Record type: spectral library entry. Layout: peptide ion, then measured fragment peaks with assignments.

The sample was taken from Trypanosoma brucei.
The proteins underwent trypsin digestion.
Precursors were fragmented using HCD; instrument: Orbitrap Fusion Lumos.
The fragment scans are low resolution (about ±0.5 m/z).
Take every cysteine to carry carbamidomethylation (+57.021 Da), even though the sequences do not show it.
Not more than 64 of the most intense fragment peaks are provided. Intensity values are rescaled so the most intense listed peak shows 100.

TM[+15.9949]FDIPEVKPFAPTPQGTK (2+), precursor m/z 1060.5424
185.13 [12]
214.08 [11]
227.13 [12]
228.14 [24]
230.18 [15] = y2-H2O
249.10 [31] = b2
279.17 [13]
305.18 [10] = y3
311.22 [10]
326.19 [16]
329.18 [12]
348.16 [13]
366.22 [10]
385.21 [14]
396.21 [10] = b3
410.19 [11]
439.21 [11]
442.23 [9]
447.20 [15]
454.26 [21]
459.28 [10]
511.27 [52] = b4
512.27 [10] = b4 M+1
530.35 [33] = y5
532.36 [11]
560.39 [13]
596.30 [13] = a5
624.35 [11] = b5
643.35 [15]
728.45 [29] = y7
729.43 [10] = y7 M+1
740.38 [10]
748.78 [16]
749.39 [16]
769.55 [12]
799.43 [15] = y8
802.05 [10]
805.80 [19] = y15++
835.42 [10]
852.50 [13]
853.44 [12]
885.53 [12]
931.39 [20] = b8-H2O
936.61 [10] = y17++
953.44 [10]
967.52 [10]
1002.97 [9]
1010.38 [14]
1016.58 [10]
1019.69 [11]
1020.86 [10]
1025.45 [11]
1028.51 [16]
1029.17 [23]
1038.91 [16]
1042.58 [19]
1043.63 [63] = y10
1044.63 [28] = y10 M+1
1051.33 [15]
1052.20 [16]
1171.71 [26] = y11
1249.65 [10]
1496.89 [100] = y14
1497.89 [59] = y14 M+1
Probability: 99%

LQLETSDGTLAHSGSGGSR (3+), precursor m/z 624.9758
149.22 [13]
175.16 [24] = y1
185.16 [15]
187.15 [12]
197.21 [16]
208.16 [16]
213.15 [12]
214.20 [16] = a2
215.16 [28]
221.19 [35]
223.17 [18]
225.19 [58] = b2-NH3
226.17 [14]
242.21 [100] = b2
243.18 [38]
246.17 [12]
262.20 [13] = y2
295.18 [16]
299.20 [12]
322.28 [26]
323.24 [32]
355.25 [15] = b3
363.54 [14]
372.63 [23]
375.27 [15]
408.33 [20] = y9++
438.29 [13]
463.36 [12] = y5
464.67 [15]
489.34 [13]
515.29 [13] = y11++
520.31 [34] = y6
521.31 [13] = y6 M+1
525.38 [15]
535.14 [21]
540.41 [14]
544.03 [43] = y12++
560.42 [18]
561.34 [13]
575.48 [19]
581.49 [18]
589.43 [15]
601.54 [20] = y13++
606.39 [22]
607.36 [94] = y7
608.33 [24] = y7 M+1
645.03 [26] = y14++
686.46 [25]
695.58 [46] = y15++
744.43 [81] = y8
745.39 [27] = y8 M+1
750.95 [20] = y16-H2O++
760.49 [16]
774.49 [20]
798.58 [14]
807.69 [12]
815.48 [66] = y9
816.54 [49]
928.54 [36] = y10
929.53 [15] = y10 M+1
1086.63 [25] = y12
1087.62 [14] = y12 M+1
1201.62 [15] = y13
1288.74 [15] = y14
Probability: 99%

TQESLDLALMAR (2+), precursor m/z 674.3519
119.18 [39]
120.16 [12]
129.20 [8]
130.17 [8]
136.18 [9]
159.19 [12]
175.21 [17] = y1
187.17 [8]
195.20 [25]
212.18 [12] = b2-H2O
213.14 [8]
228.21 [9] = y2-H2O
229.22 [8]
230.20 [67] = b2
231.15 [10]
246.21 [10] = y2
258.14 [8]
342.19 [10] = b3-NH3
359.22 [17] = b3
377.30 [14] = y3
413.26 [9]
428.26 [10] = b4-H2O
429.25 [8]
439.59 [8]
490.35 [19] = y4
500.24 [9]
518.26 [10]
528.25 [9]
536.18 [8]
538.24 [11]
546.25 [12]
556.22 [15]
560.32 [8]
561.40 [31] = y5
562.39 [8] = y5 M+1
564.32 [13]
574.19 [12]
582.22 [13]
584.24 [9]
592.26 [12]
602.23 [9]
610.28 [15]
611.52 [12]
615.08 [13]
628.24 [10]
629.26 [9]
638.26 [12]
639.25 [8]
646.43 [9] = a6
656.34 [24] = b6-H2O
657.33 [10]
660.38 [8]
665.56 [9] = prec-H2O++
737.43 [9]
789.52 [47] = y7
790.49 [18] = y7 M+1
902.56 [26] = y8
903.58 [10] = y8 M+1
989.59 [60] = y9
990.59 [29] = y9 M+1
1100.63 [13] = y10-H2O
1101.61 [9]
1118.67 [100] = y10
1119.64 [56] = y10 M+1
Probability: 99%

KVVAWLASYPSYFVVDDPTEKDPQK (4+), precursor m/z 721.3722
159.28 [21] = Imm-W
185.23 [24]
219.32 [14]
223.34 [19]
226.31 [22]
311.31 [19]
330.32 [27]
348.31 [27]
349.43 [13]
372.37 [100] = y3
373.37 [22] = y3 M+1
398.36 [23] = b4
467.39 [25]
471.82 [33] = y8++
472.66 [20]
487.38 [22] = y4
495.35 [34]
496.34 [18]
529.49 [14] = y9++
566.41 [13] = b5-H2O
571.41 [24]
584.51 [49] = b5
585.51 [19] = b5 M+1
587.00 [13] = y10++
594.43 [29]
615.43 [16] = y5
622.69 [25] = y16+++
636.51 [23] = y11++
686.28 [41] = y12++
693.46 [16]
694.56 [14]
697.56 [39] = b6
698.52 [19] = b6 M+1
759.53 [18] = y13++
760.25 [19]
768.59 [23] = b7
801.51 [13]
837.61 [38] = b8-H2O
838.61 [23]
841.52 [18]
855.62 [39] = b8
856.60 [23] = b8 M+1
884.77 [28] = y15++
885.66 [13]
900.56 [17]
923.57 [19]
924.55 [22]
933.29 [83] = y16++
934.15 [47]
942.57 [63] = y8
943.57 [33] = y8 M+1
1000.59 [20] = b9-H2O
1018.66 [21] = b9
1019.63 [17]
1057.65 [22] = y9
1058.64 [21]
1172.64 [39] = y10
1173.63 [23] = y10 M+1
1271.67 [42] = y11
1272.67 [31] = y11 M+1
1370.76 [19] = y12
1371.75 [17] = y12 M+1
1493.78 [15]
1494.77 [14]
Probability: 99%

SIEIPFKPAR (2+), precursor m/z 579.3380
110.15 [17]
120.12 [12] = Imm-F
129.12 [19]
130.13 [12]
136.13 [10]
145.08 [9]
147.07 [7]
158.09 [11] = y1-NH3
159.05 [10]
173.16 [51] = a2
174.18 [7]
175.09 [31] = y1
186.10 [12]
187.11 [9]
201.15 [40] = b2
202.14 [7]
207.11 [24]
208.11 [9]
215.18 [10]
225.10 [7]
235.11 [10]
272.18 [6]
273.18 [9]
323.19 [9]
330.15 [48] = b3
331.17 [11]
343.23 [12] = y3
350.17 [10]
351.19 [8]
358.22 [29] = y6++
358.92 [19]
373.21 [6]
377.20 [7]
411.18 [7]
415.05 [15] = y7++
432.23 [7]
445.27 [8]
460.27 [8]
463.22 [10]
471.39 [7] = y4
473.16 [7]
480.15 [6]
481.22 [7]
491.23 [9]
497.34 [7]
544.26 [7]
561.34 [70]
562.26 [26]
563.25 [7]
570.58 [9] = prec-H2O++
618.45 [8] = y5
647.31 [8]
648.37 [6]
665.32 [7]
708.34 [6]
709.39 [7]
715.49 [100] = y6
716.43 [45] = y6 M+1
717.43 [10]
828.57 [10] = y7
829.52 [7] = y7 M+1
923.52 [8]
957.59 [18] = y8
958.58 [13] = y8 M+1
Probability: 99%